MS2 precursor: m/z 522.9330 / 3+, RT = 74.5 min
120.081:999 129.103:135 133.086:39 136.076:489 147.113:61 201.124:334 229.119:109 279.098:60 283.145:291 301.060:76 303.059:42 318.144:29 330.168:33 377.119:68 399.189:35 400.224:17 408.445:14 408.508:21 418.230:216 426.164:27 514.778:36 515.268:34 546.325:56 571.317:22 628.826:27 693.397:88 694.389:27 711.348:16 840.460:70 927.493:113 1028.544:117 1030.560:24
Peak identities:
mz,ion
147.113,y1 +K
418.230,y4 +PSS
546.325,y5 +K
693.397,y6 +F
840.460,y7 +F
927.493,y8 +S
1028.544,y9 +T
514.778,y9(2+)
571.317,y10(2+) +I
628.826,y11(2+) +D
426.164,b3 +FYD
129.103,y1-H2O
400.224,y4-H2O
283.145,a2
201.124,int. DI-CO
229.119,int. DI
279.098,int. YD
330.168,int. DIT
120.081,imm. F
136.076,imm. Y
Hits:
#1 FYDITSFFKPSSK (99%)
Mods: none
Calculated monoisotopic mass: 1565.7766 Da
Precursor mass error: +0.4 ppm
Intensity explained: 89%
Protein: Replication factor C subunit 1 (PF3D7_0219600, O96271)
Position in protein: 93-105
Species: Plasmodium falciparum
Neutral mass: 1565.777 Da
Order taken from the database: F1-Y2, P10-S12

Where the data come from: Organism of origin: Plasmodium falciparum 3D7. Formaldehyde cross-linked ring-stage parasites, nuclear chromatin sonicated, anti-HA immunoprecipitation of dCas9-3HA, on-bead trypsin/LysC digestion, C18 StageTip desalting; nanoLC-MS/MS data-dependent label-free on Q Exactive HF-X. Conditions of this sample: strain: 3D7. For digestion, trypsin was used. Precursors were fragmented using HCD; instrument: Q Exactive HF-X.